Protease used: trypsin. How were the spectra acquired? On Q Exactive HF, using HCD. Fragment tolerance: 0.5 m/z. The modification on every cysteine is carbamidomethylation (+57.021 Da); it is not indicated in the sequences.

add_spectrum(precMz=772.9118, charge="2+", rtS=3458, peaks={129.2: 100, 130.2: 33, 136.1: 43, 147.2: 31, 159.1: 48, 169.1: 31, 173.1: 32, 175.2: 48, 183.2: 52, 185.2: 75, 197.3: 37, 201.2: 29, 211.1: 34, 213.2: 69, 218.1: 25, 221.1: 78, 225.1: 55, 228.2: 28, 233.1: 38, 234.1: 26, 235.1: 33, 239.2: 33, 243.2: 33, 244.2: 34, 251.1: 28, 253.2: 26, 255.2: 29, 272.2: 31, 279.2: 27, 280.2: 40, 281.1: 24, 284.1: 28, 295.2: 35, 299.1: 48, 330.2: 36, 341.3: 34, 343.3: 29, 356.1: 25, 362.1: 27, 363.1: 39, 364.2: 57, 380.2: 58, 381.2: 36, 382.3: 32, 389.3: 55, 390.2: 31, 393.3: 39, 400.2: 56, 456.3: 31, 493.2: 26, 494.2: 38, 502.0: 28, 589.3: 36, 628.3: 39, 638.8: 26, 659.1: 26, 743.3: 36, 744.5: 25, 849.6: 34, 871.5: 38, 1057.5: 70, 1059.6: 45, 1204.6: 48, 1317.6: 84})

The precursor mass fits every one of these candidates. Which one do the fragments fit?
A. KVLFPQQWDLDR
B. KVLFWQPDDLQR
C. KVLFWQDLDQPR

C, that is, KVLFWQDLDQPR.

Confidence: 99%
Marked peaks: 175.2 y(1); 272.2 y(2); 400.2 y(3); 628.3 y(5); 743.3 y(6); 871.5 y(7); 1057.5 y(8); 1204.6 y(9); 1317.6 y(10); 228.2 b(2); 341.3 b(3); 255.2 y(2)-17; 211.1 b(2)-17; 159.1 imm(W)